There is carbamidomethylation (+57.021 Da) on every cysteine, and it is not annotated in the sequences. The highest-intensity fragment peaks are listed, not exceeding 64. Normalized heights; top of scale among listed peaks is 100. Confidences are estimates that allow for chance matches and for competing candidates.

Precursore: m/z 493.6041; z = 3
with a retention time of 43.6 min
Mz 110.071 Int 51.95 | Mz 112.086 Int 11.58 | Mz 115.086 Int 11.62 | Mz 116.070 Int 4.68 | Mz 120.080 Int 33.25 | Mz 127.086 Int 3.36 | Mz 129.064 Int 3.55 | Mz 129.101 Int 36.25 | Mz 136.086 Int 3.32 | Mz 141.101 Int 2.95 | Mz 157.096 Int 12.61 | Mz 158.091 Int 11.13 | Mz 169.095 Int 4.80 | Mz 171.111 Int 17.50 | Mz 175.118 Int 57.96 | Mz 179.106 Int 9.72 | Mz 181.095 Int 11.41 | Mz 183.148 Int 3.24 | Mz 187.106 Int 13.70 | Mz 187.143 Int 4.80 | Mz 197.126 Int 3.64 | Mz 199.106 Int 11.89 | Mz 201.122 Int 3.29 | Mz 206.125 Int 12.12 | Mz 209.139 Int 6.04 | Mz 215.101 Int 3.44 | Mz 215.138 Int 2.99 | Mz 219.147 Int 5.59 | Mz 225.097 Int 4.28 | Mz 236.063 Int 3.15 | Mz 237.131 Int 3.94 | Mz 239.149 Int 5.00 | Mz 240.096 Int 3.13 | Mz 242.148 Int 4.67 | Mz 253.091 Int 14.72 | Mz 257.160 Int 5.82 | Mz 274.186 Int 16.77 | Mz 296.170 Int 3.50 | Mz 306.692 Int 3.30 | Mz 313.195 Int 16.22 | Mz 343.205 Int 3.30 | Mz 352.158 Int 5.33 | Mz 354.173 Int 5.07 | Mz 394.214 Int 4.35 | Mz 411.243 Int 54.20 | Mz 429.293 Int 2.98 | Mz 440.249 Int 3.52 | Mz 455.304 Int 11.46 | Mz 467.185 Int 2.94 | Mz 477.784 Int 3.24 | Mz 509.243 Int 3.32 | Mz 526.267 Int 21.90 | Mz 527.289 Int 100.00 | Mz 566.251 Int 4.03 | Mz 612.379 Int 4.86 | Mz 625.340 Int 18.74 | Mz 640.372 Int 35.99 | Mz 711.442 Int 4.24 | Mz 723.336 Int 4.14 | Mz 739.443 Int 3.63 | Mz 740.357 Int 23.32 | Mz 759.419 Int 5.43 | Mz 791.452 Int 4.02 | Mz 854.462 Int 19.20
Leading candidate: GVRVDLVDVDHVR (prob. 0.99)
Monoisotopic mass: 1477.8001 Da
Error: -6.5 ppm
Cleavages seen: 10 of 12
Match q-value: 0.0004
Neutral mass: 1477.790 Da
Ion assignments:
110.071,immonium H
112.086,immonium R-NH3
129.101,a2
157.096,b2
158.091,y1-NH3
175.118,y1
187.106,internal VD-CO
206.125,y3^2+
209.139,internal HV-CO
215.101,internal VD
225.097,internal DH-CO
237.131,internal HV
253.091,internal DH
257.160,y2-NH3
274.186,y2
296.170,b3-NH3
313.195,b3
352.158,internal VDH
394.214,y3-NH3
411.243,y3
467.185,internal DVDH
509.243,y4-NH3
526.267,y4
527.289,b5
612.379,a6
625.340,y5
640.372,b6
711.442,a7
723.336,y6-NH3
739.443,b7
740.357,y6
854.462,b8

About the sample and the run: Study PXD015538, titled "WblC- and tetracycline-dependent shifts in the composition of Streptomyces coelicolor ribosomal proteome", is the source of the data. The sample was taken from Streptomyces coelicolor A3(2). Recorded for this sample: strain: A3(2); material: 70S ribosome fraction; genotype: wblC deletion mutant; treatment: tetracycline; dose: 0.25 µg/ml; time: 2 h. Enzyme used for proteolysis: trypsin. The peptide ions were fragmented by HCD; the mass spectrometer was Q Exactive.